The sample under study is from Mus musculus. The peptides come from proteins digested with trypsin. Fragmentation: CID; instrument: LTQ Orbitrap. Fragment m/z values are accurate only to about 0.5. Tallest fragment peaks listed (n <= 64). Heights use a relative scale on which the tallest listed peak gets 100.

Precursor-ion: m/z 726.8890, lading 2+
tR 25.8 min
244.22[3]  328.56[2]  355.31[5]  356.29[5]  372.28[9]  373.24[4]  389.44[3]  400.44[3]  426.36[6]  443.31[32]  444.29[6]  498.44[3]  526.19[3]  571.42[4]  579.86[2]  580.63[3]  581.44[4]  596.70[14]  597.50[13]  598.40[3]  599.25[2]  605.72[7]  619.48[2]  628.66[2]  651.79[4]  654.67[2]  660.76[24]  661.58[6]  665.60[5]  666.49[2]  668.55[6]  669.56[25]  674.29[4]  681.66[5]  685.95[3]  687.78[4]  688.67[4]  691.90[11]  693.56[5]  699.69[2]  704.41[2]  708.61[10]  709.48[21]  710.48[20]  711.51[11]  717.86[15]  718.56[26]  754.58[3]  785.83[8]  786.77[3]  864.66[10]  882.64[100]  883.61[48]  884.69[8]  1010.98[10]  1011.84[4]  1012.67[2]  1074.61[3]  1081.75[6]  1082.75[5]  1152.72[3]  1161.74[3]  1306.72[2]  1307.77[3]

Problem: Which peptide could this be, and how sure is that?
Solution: DQQAKPPPTTLEK (0.99)

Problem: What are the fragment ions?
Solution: 244.22 -> b2, 355.31 -> b3-NH3, 372.28 -> b3, 389.44 -> y3, 426.36 -> b4-NH3, 443.31 -> b4, 444.29 -> b4 13C, 571.42 -> b5, 596.70 -> y11-H2O 2+, 660.76 -> y12-H2O 2+, 668.55 -> b6, 669.56 -> y12 2+, 717.86 -> parent-H2O 2+, 864.66 -> y8-H2O, 882.64 -> y8, 883.61 -> y8 13C, 1081.75 -> y10, 1082.75 -> y10 13C, 1306.72 -> b12